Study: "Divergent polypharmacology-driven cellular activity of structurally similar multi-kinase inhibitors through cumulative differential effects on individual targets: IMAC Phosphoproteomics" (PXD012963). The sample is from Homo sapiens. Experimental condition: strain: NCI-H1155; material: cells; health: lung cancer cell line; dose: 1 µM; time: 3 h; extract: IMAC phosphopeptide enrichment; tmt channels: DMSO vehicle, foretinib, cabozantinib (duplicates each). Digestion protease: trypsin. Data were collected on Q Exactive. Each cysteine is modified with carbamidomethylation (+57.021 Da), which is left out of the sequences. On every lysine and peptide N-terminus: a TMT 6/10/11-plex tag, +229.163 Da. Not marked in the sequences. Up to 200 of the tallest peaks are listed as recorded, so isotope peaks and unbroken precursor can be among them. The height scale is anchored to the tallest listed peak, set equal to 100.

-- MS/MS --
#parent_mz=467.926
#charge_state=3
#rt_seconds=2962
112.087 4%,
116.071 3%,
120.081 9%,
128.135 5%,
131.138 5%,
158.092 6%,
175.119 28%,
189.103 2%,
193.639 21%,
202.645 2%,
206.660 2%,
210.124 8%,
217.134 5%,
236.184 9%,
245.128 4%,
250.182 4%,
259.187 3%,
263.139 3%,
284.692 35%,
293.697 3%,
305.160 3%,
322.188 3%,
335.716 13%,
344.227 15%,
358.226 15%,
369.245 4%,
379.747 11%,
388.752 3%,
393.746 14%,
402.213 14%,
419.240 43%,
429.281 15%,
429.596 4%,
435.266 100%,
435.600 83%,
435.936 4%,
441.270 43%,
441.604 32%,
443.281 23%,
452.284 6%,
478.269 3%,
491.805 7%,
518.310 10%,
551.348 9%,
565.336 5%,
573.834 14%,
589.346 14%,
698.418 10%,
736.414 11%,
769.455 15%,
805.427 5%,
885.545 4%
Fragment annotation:
435.27	precursor-H3PO4+++
435.60	precursor-H3PO4+++ iso1
419.24	y3+
284.69	b3-H3PO4++
175.12	y1+
443.28	b6-H3PO4++
193.64	b1++
358.23	b4-H3PO4++
402.21	y3-NH3+
589.35	y5+
393.75	b5-H3PO4++
736.41	y6+
518.31	y4+
120.08	imm. F
210.12	y3++
491.81	b7-H3PO4++
158.09	y1-NH3+
217.13	internal PF-CO
128.14	reporter
131.14	reporter
565.34	b8-H3PO4++
112.09	imm. R-NH3
245.13	internal PF
435.94	precursor-H3PO4+++ iso2
885.55	b6-H3PO4+
250.18	b2++
305.16	y2-NH3+
322.19	y2+
Match: RLS[Phospho]FAVPFR (0.99)
Modifications: phosphorylation on S3; Cleavages seen: 8 of 8; Protein: DNA-dependent protein kinase catalytic subunit (PRKDC, P78527); Organism: Homo sapiens